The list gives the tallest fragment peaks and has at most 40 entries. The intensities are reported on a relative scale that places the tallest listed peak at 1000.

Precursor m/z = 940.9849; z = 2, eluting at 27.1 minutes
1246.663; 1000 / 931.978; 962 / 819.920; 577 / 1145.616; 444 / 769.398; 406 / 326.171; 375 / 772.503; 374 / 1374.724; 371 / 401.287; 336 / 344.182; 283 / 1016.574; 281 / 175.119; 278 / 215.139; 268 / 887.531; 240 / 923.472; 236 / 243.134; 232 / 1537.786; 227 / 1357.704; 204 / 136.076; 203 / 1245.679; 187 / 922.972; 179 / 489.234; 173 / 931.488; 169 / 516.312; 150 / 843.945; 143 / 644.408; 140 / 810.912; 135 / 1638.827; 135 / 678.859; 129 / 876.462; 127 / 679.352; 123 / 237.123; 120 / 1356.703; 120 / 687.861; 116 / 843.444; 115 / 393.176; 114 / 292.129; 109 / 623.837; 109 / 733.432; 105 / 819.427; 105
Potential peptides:
* ELTYQTEEDKKN[Deamidated]LLR - near certain, 99%
Chemical formula: C81H133N21O30
Monoisotopic mass: 1879.9527 Da
Share of listed intensity explained: 87%
Backbone bonds with an ion: 13 of 14
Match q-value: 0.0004
Protein: Myosin-6 (MYH6, P13533)
Residues: 1851-1865
Organism: Homo sapiens
Precursor neutral mass: 1879.955 Da
Matched peaks:
- 1246.663: y10+
- 931.978: p-H2O++
- 819.920: y13++
- 1145.616: y9+
- 769.398: y12++
- 326.171: b3-H2O+
- 772.503: y6+
- 1374.724: y11+
- 401.287: y3+
- 344.182: b3+
- 1016.574: y8+
- 175.119: y1+
- 215.139: a2+
- 887.531: y7+
- 243.134: b2+
- 1537.786: y12+
- 1357.704: y11-NH3+
- 136.076: imm Y
- 489.234: b4-H2O+
- 516.312: y4+
- 644.408: y5+
- 810.912: y13-H2O++
- 1638.827: y13+
- 678.859: y11-H2O++
- 876.462: y14++
- 679.352: y11-NH3++
- 1356.703: y11-H2O+
- 687.861: y11++
- 393.176: internal TYQ
- 292.129: internal YQ
- 623.837: y10++

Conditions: This one is from Homo sapiens. Sample details: material: right atrium biopsy; clinical group: mitral valve regurgitation; fraction: 10. The peptides result from digestion with trypsin. For these measurements the instrument was Q Exactive and fragmentation was done by HCD.